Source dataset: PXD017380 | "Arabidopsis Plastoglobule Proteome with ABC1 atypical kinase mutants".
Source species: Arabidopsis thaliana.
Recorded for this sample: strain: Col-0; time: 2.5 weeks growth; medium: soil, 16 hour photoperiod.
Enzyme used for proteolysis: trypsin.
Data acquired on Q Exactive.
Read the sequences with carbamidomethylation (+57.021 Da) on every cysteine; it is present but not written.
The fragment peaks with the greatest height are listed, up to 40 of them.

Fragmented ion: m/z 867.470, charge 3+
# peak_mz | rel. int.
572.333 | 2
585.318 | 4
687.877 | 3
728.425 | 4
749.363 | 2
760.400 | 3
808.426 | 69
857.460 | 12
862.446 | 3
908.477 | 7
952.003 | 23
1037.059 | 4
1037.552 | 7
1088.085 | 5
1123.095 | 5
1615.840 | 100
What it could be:
1. LLEATGISTVPGSGFGQKEGVFHLR (confidence 90%)
Chemical formula: C117H186N32O35
Monoisotopic mass: 2599.3758 Da
Intensity explained: 95%
Neutral mass: 2599.388 Da
Stretches of unproven order: L1-E3, A4-T5, T9-V10, P11-S13, G14-Q17, G20-V21, F22-R25
Annotated peaks:
mz,ion
572.333,y4
585.318,b6
687.877,y12++
728.425,y6
808.426,y15++
857.460,y7
908.477,y17++
952.003,y18++
1037.059,y20++
1037.552,y20++ isotope
1123.095,y22++
1615.840,b17